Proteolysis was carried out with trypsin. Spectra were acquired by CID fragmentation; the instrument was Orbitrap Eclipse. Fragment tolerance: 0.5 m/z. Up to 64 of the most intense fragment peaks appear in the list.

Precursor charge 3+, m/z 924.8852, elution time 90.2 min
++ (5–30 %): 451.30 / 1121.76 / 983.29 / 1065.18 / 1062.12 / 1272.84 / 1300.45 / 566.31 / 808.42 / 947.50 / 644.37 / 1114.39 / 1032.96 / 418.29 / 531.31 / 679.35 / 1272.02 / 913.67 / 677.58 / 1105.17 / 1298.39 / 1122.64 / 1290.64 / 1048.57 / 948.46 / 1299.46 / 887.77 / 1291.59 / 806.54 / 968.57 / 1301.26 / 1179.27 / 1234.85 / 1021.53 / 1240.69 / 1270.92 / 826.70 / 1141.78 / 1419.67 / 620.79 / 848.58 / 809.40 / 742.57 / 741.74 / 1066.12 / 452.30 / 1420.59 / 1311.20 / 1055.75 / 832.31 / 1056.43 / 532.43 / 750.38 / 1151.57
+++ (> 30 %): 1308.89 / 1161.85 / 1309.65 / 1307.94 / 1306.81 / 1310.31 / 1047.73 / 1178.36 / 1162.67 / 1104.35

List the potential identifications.
(tmtpro)-LILSTDTLEELK(tmtpro)EIDK(tmtpro) (0.99)

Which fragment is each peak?
1161.85 [b15++]; 1047.73 [b13++]; 1178.36 [y15++]; 1104.35 [b14++]; 451.30 [y1]; 1121.76 [y14++]; 983.29 [b12++]; 1065.18 [y13++]; 566.31 [y2]; 808.42 [y4]; 947.50 [b6]; 644.37 [b3]; 418.29 [b1]; 531.31 [b2]; 679.35 [y3]; 913.67 [y10++]; 677.58 [y6++]; 1290.64 [b9]; 948.46 [b6 M+1]; 1291.59 [b9 M+1]; 806.54 [y8++]; 1021.53 [y12++]; 1240.69 [y5]; 1419.67 [b10]; 620.79 [y5++]; 809.40 [y4 M+1]; 452.30 [y1 M+1]; 1420.59 [b10 M+1]; 532.43 [b2 M+1]

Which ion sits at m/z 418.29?
m/z 418.29 corresponds to b1, i.e. the first residue (L), charge 1+.

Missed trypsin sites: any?
1, on the C-terminal side of K12.

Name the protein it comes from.
Ubiquinol-cytochrome c reductase complex assembly factor 2 (UQCC2, Q9BRT2), residues 90 to 105.